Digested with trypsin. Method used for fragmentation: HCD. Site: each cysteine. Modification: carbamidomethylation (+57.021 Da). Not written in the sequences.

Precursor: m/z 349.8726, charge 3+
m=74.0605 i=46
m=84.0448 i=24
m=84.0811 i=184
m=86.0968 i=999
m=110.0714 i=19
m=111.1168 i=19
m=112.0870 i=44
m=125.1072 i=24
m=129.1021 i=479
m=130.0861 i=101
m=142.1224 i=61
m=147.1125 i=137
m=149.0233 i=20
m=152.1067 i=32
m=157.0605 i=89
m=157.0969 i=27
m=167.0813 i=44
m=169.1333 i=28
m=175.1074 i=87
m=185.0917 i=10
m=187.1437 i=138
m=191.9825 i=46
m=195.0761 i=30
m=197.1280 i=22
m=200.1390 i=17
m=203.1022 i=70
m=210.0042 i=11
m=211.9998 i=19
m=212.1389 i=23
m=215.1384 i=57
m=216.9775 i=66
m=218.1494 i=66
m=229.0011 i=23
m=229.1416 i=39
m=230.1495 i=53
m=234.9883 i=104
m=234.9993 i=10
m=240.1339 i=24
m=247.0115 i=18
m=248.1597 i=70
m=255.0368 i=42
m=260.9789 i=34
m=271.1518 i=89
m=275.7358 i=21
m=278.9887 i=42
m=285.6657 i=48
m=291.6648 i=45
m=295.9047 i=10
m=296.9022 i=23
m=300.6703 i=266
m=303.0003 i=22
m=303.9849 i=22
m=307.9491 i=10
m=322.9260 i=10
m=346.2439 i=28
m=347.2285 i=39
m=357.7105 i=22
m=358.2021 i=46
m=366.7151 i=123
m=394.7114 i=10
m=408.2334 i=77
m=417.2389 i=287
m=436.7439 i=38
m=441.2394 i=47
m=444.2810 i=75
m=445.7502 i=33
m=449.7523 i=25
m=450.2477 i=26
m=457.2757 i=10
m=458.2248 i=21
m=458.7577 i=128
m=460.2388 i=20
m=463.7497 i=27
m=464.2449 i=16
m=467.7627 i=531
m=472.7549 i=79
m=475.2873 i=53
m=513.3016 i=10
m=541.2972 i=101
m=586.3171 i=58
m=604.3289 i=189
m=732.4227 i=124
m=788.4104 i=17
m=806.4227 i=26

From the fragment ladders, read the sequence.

The precursor is at m/z 349.8726, its charge is 3+, and its neutral mass is 1046.596 Da.

The y series is read from the C-terminus and starts from water plus a proton (19.018):
y1 147.1125: +128.0947 = K
y2 218.1494: +71.0369 = A
y3 346.2439: +128.0945 = K
y4 475.2873: +129.0434 = E
y5 604.3289: +129.0416 = E
y6 732.4227: +128.0938 = K
Last y -> MH+ (whole peptide): 315.18 = a gap, not read here

The b series is read from the N-terminus and starts from a proton (1.007):
b2 215.1384: +214.1311 = tentatively L/I + T, order unknown
b4 444.2810: +229.1426 = tentatively K + T, order unknown

Given the precursor mass, the b ion at 215.1384 and the y ion at 732.4227 break bonds that are 101.05 apart: T

Putting the steps together: (214.1311 Da)TKEEKAK. This is not a full sequence.

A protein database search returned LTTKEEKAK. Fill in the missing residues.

214.1311 = LT (calculated 214.132)
The peptide's calculated mass is 1046.597 Da.

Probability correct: 0.99
Annotation: y1 (147.11) | y1^2+ (74.06) | y2 (218.15) | y3 (346.24) | y4 (475.29) | y5 (604.33) | y6 (732.42) | y6^2+ (366.72) | y7^2+ (417.24) | y8^2+ (467.76) | b2 (215.14) | b4 (444.28) | y1-H2O (129.10) | y1-NH3 (130.09) | y2-H2O (200.14) | y4-H2O (457.28) | y4-H2O^2+ (229.14) | y5-H2O (586.32) | y6-H2O^2+ (357.71) | y6-NH3^2+ (358.20) | y7-H2O^2+ (408.23) | y8-H2O^2+ (458.76) | b2-H2O (197.13) | a2 (187.14) | internal TT-CO (175.11) | internal TT-H2O (185.09) | internal TT (203.10) | internal TK-H2O (212.14) | internal TK (230.15) | internal EEKA (458.22) | internal TTKE (460.24) | immonium E-H2O (84.04) | immonium K-NH3 (84.08) | immonium L/I (86.10)